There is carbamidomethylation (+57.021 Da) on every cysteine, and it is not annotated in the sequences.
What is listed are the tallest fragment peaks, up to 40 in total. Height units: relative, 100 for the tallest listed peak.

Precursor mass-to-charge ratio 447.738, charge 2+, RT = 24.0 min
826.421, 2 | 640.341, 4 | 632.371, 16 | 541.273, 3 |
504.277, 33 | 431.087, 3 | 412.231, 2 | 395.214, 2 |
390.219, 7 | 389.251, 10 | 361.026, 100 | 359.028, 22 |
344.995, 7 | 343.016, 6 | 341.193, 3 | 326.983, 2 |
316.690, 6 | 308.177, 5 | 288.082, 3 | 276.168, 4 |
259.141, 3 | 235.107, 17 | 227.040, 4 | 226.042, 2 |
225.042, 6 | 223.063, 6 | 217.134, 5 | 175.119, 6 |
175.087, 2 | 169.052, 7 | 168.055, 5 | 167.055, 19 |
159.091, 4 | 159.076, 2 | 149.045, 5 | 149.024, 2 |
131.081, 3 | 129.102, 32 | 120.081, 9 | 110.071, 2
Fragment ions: [(175.119, "y(1)+"), (276.168, "y(2)+"), (389.251, "y(3)+"), (504.277, "y(4)+"), (632.371, "y(5)+"), (316.690, "y(5)++"), (259.141, "y(2)-NH3+"), (308.177, "y(5)-NH3++"), (235.107, "a(2)+"), (120.081, "imm(F)")]
First choice: DFKDITR
ID confidence: 0.99
Theoretical neutral mass: 893.4607 Da; Bonds covered: 5 of 6; Protein: ATP-dependent RNA helicase DDX50 (DDX50, Q9BQ39); Residues: 230-236; Organism: Homo sapiens; Order taken from the database: D1-F2

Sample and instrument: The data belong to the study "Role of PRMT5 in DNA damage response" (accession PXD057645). Sample origin: Homo sapiens. Sample conditions: treatment: untreated. Proteins were digested with trypsin. Mass spectrometer: Orbitrap Exploris 240. Fragmentation method: HCD.